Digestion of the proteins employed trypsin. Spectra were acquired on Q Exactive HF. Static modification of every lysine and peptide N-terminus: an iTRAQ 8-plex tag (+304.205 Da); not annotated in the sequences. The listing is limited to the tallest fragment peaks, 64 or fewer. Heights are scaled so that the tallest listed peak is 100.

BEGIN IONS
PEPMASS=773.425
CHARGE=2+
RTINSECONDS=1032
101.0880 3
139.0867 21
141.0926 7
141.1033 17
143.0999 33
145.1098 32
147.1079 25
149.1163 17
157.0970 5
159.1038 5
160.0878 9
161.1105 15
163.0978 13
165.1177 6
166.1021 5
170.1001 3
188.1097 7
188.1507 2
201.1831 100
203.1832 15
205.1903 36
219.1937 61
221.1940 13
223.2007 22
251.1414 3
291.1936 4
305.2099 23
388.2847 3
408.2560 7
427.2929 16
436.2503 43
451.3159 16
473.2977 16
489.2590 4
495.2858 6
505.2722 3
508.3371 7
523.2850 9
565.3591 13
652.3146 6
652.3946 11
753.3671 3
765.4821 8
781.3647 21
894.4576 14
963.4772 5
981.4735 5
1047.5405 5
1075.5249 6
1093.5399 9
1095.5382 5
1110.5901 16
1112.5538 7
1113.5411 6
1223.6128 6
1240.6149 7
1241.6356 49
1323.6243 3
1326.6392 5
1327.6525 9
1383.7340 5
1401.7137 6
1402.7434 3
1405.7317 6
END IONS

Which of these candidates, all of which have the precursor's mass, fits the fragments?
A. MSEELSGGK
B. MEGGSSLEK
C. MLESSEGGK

Option: A; peptide: MSEELSGGK. Count the b and y ions that match: 12 for A, 4 for B and 7 for C.

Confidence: 99%
Peak identities: 305.21 is cleaved tag, 408.26 is a1, 436.25 is b1, 451.32 is y1, 495.29 is a2, 505.27 is b2-H2O, 508.34 is y2, 523.29 is b2, 565.36 is y3, 652.39 is y4, 765.48 is y5, 781.36 is b4, 894.46 is b5, 963.48 is b6-H2O, 981.47 is b6, 1095.54 is b8, 1110.59 is y8